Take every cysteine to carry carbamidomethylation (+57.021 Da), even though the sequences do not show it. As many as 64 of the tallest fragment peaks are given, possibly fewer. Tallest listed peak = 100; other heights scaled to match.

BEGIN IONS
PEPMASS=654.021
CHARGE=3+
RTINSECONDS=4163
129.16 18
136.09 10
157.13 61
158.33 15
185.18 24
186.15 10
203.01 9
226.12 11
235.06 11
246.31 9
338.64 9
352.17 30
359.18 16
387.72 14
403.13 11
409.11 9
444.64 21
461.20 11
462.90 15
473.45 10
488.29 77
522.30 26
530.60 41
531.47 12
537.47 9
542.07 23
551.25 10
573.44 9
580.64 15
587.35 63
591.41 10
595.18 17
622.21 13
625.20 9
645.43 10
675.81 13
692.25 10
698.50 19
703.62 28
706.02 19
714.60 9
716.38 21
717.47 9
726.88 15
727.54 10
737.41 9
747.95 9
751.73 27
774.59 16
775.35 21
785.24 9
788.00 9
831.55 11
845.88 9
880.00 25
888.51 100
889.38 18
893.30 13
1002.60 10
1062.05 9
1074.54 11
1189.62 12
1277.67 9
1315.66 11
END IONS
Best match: LAPLLHELANGDEVEIAR (confidence 0.99)
PTMs: none
Theoretical neutral mass: 1959.0425 Da
Explained intensity: 40%
Backbone bonds with an ion: 10 of 17
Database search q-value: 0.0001
Measured neutral mass: 1959.041 Da
Residues whose order the peaks leave open: L1-A2, P3-L5, N10-D12, I16-R18
Ions assigned: 157.13 [a2 or y1-H2O], 185.18 [b2], 359.18 [y3], 387.72 [b7^2+], 488.29 [y4], 537.47 [y10^2+], 587.35 [y5], 645.43 [b6], 716.38 [y6], 717.47 [y6 isotope], 726.88 [y13^2+], 774.59 [b7 or y14-H2O^2+], 831.55 [y7 or y15-NH3^2+], 888.51 [y8 or y16^2+], 1002.60 [y9], 1315.66 [y12]

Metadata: Organism(s): Methylorubrum extorquens PA1. Sample conditions: strain: PA1; material: bacterial cells. Cleaved with trypsin. These are HCD spectra acquired on Orbitrap Fusion. The fragment scans are low resolution (about ±0.5 m/z).